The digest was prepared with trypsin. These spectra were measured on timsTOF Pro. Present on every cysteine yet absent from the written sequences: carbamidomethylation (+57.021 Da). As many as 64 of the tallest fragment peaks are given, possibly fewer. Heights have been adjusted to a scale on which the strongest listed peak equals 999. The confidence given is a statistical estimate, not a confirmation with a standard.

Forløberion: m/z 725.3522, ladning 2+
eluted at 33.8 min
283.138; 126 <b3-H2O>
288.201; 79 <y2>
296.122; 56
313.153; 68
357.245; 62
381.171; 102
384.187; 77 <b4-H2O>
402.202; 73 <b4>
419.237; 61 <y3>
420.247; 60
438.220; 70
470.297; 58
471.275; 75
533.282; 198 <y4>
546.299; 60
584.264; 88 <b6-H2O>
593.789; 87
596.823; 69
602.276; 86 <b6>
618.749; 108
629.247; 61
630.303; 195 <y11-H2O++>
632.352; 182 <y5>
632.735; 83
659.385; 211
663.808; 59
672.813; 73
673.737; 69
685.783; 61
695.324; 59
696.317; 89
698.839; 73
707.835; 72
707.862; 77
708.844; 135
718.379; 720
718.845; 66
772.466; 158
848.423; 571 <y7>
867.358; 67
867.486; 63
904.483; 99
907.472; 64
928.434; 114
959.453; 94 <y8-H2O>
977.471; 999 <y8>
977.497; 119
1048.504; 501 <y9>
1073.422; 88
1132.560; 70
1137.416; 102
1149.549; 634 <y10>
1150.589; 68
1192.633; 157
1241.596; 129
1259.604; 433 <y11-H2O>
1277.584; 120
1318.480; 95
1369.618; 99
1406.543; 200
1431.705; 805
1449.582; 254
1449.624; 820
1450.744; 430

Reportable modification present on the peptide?
Nope.

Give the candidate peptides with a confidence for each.
1. ATQTAEESVNMIR (high, 99%)